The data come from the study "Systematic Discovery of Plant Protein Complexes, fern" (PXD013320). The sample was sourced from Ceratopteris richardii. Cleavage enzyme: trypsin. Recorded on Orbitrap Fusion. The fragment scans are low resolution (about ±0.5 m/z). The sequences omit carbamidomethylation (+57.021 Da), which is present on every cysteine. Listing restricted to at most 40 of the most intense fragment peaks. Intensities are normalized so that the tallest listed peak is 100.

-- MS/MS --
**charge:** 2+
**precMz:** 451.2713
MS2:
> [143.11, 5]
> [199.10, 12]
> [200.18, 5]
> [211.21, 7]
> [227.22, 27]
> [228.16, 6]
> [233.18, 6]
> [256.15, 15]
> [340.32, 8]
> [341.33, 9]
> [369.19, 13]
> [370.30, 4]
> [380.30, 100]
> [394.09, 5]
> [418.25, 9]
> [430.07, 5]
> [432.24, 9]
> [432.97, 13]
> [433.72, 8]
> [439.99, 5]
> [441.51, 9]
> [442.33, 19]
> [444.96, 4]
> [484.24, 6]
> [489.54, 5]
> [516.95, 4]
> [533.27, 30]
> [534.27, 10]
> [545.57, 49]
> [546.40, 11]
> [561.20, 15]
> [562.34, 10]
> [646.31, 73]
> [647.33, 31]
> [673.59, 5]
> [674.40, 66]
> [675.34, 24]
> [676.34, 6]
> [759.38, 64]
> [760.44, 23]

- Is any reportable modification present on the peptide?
  The answer is no.

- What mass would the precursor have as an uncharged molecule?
  M = (m/z − 1.00728) × 2 = 900.528 Da.

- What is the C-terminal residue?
  Residue: lysine (K).

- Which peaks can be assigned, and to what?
  y4 = 418.25, y5 +D = 533.27, y6 +I = 646.31, y7 +I = 759.38, y7++ = 380.30, b2 +AA = 143.11, b3 +I = 256.15, b4 +I = 369.19, b5 +D = 484.24, parent-H2O++ = 442.33, b4 M+1 = 370.30, y5 M+1 = 534.27, y6 M+1 = 647.33, y7 M+1 = 760.44

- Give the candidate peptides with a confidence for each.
  AAIIDGLTK - high, 98%

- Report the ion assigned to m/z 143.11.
  m/z: 143.11 | Ion: b2 | Description: the first 2 residues (AA), charge 1+

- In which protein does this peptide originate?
  Rhodanese domain-containing protein (KP509_37G006300, A0A8T2Q5T1), residues 250 to 258.